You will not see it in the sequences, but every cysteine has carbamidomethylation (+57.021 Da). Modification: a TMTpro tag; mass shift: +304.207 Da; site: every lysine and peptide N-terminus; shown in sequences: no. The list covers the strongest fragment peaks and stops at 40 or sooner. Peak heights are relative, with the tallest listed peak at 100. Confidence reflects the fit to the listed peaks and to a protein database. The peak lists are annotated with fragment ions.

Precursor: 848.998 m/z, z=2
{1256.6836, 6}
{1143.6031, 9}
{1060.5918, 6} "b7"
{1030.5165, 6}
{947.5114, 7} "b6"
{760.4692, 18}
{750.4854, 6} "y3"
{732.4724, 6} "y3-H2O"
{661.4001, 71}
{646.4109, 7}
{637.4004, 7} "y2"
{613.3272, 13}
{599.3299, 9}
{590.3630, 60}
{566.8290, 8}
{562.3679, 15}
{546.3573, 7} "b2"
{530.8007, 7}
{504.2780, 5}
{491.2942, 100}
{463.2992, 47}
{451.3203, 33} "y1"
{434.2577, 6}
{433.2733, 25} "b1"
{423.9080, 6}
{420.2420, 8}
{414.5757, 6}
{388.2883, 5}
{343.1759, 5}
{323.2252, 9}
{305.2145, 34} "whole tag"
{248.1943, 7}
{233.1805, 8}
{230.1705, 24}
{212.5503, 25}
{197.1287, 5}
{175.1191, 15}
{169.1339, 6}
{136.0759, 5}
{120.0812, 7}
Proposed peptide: QITNADLWK (prob. 0.90)
Modified residues: only the fixed ones
Molecular formula: C65[13C]14H127N15[15N]4O21
Monoisotopic mass: 1695.9805 Da
Matched intensity: 20%
Backbone bonds with an ion: 5 of 8
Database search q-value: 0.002
Source protein: Tudor domain-containing protein 7 (Tdrd7, Q9R1R4)
Order not shown by the fragments: T3-D6

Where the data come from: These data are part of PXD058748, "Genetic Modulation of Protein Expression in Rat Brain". The specimen is from Rattus norvegicus. Recorded for this sample: material: whole brain. Protease used: trypsin. MS instrument: Orbitrap Fusion | fragmentation: HCD.